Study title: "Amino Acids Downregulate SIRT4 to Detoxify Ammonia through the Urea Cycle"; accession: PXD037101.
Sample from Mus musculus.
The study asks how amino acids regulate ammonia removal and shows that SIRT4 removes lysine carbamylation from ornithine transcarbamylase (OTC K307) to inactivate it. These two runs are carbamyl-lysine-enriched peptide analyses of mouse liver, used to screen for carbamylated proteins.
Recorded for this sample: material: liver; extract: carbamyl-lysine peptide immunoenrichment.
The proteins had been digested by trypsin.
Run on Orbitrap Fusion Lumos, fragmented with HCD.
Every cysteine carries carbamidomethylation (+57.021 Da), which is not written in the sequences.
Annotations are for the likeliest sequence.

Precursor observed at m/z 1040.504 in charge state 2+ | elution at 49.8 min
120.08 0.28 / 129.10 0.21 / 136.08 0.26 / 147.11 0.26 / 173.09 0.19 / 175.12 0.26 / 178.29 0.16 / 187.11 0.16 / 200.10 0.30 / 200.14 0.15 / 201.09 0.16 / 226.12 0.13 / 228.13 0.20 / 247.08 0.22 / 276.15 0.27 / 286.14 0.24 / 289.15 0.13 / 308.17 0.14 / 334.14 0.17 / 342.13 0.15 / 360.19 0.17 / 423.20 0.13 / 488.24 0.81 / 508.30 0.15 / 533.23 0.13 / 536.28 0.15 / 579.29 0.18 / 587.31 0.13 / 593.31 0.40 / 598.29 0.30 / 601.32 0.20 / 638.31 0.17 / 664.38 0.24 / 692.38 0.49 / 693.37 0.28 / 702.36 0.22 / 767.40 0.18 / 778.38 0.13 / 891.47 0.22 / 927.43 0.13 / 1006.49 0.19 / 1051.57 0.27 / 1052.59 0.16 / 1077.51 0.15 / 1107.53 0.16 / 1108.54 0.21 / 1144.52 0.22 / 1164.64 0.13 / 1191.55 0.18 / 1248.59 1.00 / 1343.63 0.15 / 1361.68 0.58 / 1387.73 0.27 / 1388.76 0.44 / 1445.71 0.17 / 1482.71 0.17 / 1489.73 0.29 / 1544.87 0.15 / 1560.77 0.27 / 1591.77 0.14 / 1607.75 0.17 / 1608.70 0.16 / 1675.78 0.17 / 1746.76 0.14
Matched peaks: imm. F (120.08); y1 (175.12); b2 (187.11); int. FAD (334.14); y6 (778.38); y7 (891.47); y8 (1006.49); y11 (1248.59); y12 (1361.68); y13 (1489.73); y14 (1560.77); y15 (1675.78)
Proposed peptides:
* SVFADAQLGNADIEMTLER: very strong
Molecular formula: C88H142N24O32S
Monoisotopic mass: 2078.9943 Da
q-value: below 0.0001
Protein's organism: Mus musculus
Order not fixed by the main ion series: S1-V2, F3-A4, G9-A11, E14-E18
Likely also present: GIDIHGVPYVINVTLPDEK (2+, m/z 1040.06): y1 (147.11); y2 (276.15); b3 (286.14); y4 (488.24); b5 (536.28); b6 (593.31); y5 (601.32); b7 (692.38); y6 (702.36); b11 (1164.64)